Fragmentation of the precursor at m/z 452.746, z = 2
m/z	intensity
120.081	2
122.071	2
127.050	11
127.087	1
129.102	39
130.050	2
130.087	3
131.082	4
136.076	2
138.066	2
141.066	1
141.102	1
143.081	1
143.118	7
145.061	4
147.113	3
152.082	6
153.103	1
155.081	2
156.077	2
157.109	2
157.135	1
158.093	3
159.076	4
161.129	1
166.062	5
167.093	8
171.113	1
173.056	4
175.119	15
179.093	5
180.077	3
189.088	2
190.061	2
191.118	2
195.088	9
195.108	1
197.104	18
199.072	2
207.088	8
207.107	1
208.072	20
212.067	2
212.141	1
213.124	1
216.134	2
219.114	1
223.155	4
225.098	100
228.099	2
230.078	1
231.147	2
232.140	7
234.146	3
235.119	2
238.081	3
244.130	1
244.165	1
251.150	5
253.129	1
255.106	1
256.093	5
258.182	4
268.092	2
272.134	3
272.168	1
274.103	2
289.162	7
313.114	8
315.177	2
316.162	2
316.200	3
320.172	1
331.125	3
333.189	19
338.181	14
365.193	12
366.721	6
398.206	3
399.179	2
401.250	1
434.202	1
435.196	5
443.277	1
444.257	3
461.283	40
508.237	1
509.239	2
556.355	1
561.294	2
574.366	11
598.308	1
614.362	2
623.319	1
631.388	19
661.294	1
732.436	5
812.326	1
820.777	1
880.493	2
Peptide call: GDTGIKTGR (confidence 99%)
Molecular formula: C36H65N13O14
Share of listed intensity explained: 31%
Backbone bonds with an ion: 7 of 8
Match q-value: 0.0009
Measured neutral mass: 903.477 Da
Residues the ladder does not order: G1-D2
Assigned peaks: y1 175.119 | y2 232.140 | y3 333.189 | y4 461.283 | y4++ 231.147 | y5 574.366 | y6 631.388 | y6++ 316.200 | y7 732.436 | y7++ 366.721 | b2 173.056 | b3 274.103 | b4 331.125 | y1-H2O 157.109 | y1-NH3 158.093 | y3-H2O 315.177 | y3-NH3 316.162 | y4-H2O 443.277 | y4-NH3 444.257 | y5-H2O 556.355 | y6-NH3 614.362 | b3-H2O 256.093 | b4-H2O 313.114 | a2 145.061

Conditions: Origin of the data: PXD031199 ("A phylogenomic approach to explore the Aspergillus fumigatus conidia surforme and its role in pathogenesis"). Conditions of this sample: material: conidial surface peptides (trypsin shaving); medium: potato dextrose agar. enzyme=trypsin. The instrument used was Q Exactive HF.